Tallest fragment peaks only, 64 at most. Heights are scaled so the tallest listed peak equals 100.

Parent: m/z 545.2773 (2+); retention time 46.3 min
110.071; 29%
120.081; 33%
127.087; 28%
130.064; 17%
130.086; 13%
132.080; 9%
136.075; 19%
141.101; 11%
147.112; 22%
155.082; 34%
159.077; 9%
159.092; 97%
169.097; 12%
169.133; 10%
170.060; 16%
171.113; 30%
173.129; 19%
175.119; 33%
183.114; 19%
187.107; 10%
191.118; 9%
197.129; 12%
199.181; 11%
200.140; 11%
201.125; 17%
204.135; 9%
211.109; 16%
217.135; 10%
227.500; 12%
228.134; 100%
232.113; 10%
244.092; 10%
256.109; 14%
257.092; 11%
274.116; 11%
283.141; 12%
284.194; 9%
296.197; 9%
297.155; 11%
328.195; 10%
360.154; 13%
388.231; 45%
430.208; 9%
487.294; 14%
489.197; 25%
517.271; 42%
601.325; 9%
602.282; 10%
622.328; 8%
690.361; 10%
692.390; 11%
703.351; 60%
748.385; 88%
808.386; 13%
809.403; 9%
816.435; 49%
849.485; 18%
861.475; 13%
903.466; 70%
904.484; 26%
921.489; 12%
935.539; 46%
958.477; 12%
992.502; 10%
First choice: WSLWEGGVR (0.99)
Mods: none
Elemental formula: C51H72N14O13
Error: -0.3 ppm
Explained intensity: 31%
Cleavages seen: 6 of 8
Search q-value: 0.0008
Protein: ARSB protein (ARSB, A6QLZ3)
Location: 319-327
Precursor neutral mass: 1088.540 Da
Residues the ladder does not order: G6-V8
Fragment assignments: 175.119 = y1, 388.231 = y4, 517.271 = y5, 703.351 = y6, 816.435 = y7, 903.466 = y8, 274.116 = b2, 256.109 = b2-H2O, 244.092 = EGG internal, 159.092 = imm(W)

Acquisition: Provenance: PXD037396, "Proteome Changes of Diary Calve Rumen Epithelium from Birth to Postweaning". Sample: Bos taurus. Experimental condition: strain: Holstein; material: rumen epithelium. The digestion used trypsin. Instrument: Q Exactive HF, HCD.